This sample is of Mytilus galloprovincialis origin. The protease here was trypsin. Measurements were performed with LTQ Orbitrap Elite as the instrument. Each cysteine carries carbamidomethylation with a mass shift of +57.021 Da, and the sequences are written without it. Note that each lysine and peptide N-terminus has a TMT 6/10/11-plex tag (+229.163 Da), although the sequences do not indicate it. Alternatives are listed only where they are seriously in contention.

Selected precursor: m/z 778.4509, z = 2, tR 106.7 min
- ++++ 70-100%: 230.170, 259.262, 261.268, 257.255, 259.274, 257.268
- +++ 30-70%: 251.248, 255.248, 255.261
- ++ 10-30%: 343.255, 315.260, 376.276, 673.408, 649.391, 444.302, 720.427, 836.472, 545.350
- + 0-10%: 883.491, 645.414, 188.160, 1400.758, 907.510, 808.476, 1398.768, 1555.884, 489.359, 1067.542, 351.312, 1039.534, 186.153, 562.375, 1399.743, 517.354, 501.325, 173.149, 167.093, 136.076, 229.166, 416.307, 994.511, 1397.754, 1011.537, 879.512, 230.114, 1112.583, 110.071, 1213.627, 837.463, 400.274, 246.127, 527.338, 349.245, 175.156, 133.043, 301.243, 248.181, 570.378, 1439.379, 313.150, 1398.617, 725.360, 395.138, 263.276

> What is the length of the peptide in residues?
9 residues in total.

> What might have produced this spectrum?
LTTQYACIK (prob. 99%)

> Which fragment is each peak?
mz,ion
376.276,y1
489.359,y2
649.391,y3
720.427,y4
883.491,y5
343.255,b1
444.302,b2
545.350,b3
673.408,b4
836.472,b5
907.510,b6
1067.542,b7
527.338,b3-H2O
315.260,a1
416.307,a2
517.354,a3
645.414,a4
808.476,a5
879.512,a6
1555.884,precursor
395.138,internal-YAC
133.043,Imm-C(cam)
136.076,Imm-Y
230.170,intact tag

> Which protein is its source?
Cation-dependent mannose-6-phosphate receptor (MGAL_10B022911, A0A8B6E012), residues 171 to 179.

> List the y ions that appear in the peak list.
y1, y2, y3, y4 and y5.

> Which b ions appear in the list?
b1, b2, b3, b4, b5, b6 and b7.

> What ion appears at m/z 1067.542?
The peak at m/z 1067.542 belongs to b7, i.e. the first 7 residues (LTTQYAC), charge 1+.